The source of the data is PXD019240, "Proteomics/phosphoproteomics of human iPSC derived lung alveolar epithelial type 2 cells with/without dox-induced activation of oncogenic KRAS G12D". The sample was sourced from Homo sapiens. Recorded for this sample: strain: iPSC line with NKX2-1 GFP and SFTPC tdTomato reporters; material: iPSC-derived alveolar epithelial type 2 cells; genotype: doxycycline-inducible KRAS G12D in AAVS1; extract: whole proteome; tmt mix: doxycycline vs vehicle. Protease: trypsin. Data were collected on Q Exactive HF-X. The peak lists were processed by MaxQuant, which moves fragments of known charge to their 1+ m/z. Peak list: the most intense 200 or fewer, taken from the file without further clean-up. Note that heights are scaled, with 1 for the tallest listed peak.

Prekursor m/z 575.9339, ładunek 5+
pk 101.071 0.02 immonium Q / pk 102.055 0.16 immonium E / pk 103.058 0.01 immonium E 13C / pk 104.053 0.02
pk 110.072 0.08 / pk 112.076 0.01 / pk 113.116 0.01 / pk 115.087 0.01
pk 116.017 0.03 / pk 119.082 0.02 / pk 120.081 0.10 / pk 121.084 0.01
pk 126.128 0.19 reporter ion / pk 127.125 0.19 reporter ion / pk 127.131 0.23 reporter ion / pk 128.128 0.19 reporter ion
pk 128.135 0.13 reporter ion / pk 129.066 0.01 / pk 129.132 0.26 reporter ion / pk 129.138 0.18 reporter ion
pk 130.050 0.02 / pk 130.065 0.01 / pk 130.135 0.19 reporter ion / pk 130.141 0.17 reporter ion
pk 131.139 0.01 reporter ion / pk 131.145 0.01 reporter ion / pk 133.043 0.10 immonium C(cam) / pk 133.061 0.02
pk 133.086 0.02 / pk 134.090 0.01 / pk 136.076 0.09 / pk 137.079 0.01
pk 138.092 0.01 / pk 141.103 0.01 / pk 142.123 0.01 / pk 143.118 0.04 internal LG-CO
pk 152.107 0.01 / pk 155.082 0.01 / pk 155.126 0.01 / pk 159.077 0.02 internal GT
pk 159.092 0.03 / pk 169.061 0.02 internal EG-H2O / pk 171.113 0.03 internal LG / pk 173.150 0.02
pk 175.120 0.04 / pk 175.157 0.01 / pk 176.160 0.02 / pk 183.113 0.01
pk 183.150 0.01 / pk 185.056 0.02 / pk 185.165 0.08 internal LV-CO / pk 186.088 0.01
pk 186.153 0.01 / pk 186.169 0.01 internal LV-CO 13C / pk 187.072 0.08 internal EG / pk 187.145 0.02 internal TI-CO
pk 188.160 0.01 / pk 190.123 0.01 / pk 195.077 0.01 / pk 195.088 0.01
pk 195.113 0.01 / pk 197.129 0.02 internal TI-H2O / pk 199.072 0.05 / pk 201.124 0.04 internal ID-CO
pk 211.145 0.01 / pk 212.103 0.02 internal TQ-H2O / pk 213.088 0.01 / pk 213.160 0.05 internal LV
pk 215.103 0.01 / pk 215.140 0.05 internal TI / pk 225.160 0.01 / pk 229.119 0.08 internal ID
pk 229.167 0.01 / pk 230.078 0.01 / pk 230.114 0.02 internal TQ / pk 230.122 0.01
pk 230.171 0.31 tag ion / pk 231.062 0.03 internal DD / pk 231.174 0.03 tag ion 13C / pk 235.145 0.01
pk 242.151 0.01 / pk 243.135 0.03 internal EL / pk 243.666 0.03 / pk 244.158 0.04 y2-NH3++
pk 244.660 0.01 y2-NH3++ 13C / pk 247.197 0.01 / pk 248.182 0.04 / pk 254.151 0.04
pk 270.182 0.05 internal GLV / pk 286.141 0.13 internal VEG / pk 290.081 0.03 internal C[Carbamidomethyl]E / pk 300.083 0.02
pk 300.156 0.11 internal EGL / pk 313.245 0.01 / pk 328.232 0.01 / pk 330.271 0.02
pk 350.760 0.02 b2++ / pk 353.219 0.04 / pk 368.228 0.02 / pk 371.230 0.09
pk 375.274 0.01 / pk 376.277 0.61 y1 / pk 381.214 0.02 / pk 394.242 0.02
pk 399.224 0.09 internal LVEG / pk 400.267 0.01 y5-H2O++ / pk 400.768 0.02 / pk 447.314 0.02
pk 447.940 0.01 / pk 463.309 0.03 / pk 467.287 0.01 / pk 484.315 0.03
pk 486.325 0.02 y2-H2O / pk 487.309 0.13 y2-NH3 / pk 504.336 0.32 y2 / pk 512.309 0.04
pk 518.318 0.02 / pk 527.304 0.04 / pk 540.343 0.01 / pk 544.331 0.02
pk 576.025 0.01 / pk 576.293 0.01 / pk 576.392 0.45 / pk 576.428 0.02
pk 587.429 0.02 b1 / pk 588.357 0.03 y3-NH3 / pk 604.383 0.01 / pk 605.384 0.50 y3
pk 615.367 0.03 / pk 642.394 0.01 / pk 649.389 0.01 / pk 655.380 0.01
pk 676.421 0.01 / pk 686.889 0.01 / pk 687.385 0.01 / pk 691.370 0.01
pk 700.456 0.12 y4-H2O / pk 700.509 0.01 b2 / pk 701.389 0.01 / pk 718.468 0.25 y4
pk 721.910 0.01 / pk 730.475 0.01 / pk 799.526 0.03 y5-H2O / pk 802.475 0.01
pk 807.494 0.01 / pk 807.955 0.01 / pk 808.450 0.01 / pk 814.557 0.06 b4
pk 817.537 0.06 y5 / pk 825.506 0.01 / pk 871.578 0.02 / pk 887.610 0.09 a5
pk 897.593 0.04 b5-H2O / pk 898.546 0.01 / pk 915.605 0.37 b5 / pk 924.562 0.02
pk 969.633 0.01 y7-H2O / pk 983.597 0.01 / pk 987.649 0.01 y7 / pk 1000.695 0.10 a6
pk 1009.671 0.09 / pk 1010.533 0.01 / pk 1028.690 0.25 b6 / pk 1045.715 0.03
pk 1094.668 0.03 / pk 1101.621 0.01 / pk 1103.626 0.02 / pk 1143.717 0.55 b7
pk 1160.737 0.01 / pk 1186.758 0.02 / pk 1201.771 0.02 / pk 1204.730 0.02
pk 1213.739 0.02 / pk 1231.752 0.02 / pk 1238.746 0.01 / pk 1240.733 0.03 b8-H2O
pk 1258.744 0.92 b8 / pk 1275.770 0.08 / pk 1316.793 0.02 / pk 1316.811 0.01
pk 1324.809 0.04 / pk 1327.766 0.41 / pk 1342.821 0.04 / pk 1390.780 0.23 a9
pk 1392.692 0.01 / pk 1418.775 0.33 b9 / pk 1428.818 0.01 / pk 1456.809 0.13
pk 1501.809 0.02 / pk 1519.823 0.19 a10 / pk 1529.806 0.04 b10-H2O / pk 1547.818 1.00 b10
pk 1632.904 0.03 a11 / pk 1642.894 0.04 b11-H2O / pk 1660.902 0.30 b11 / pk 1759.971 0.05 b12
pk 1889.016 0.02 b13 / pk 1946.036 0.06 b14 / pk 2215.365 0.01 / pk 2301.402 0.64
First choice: [TMT6plex]-K[TMT6plex]LGGTIDDC[Carbamidomethyl]ELVEGLVLTQK[TMT6plex]
Reliability: very high, 99%
Mods: a TMT 6/10/11-plex tag on the N-terminus, a TMT 6/10/11-plex tag on K1, carbamidomethylation on C9 and a TMT 6/10/11-plex tag on K20
Molecular formula: C118[13C]12H222N27[15N]3O39S
Monoisotopic mass: 2874.6345 Da
Precursor mass error: -0.5 ppm
Cleavages seen: 18 of 19
Protein's organism: Homo sapiens
Measured neutral mass: 2874.633 Da
Order not shown by the fragments: none